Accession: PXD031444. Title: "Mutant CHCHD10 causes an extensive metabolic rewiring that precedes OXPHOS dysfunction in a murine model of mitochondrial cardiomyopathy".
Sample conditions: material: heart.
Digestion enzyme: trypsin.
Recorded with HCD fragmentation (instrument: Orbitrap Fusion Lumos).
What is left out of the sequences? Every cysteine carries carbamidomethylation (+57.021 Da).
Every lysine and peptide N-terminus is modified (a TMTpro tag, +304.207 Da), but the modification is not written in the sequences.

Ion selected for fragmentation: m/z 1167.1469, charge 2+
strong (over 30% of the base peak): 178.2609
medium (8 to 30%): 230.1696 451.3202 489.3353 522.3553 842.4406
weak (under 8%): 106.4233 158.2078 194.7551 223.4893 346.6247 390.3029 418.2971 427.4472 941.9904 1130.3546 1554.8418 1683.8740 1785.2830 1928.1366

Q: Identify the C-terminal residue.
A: Lysine, i.e. K.

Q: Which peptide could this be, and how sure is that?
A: {"LAEKDEEMEQAK": "very high, 99%"}

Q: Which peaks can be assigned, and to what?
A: 451.3202 (y1+) | 522.3553 (y2+) | 418.2971 (b1+) | 489.3353 (b2+) | 1554.8418 (b8+) | 1683.8740 (b9+) | 842.4406 (b9++) | 941.9904 (b11++) | 390.3029 (a1+)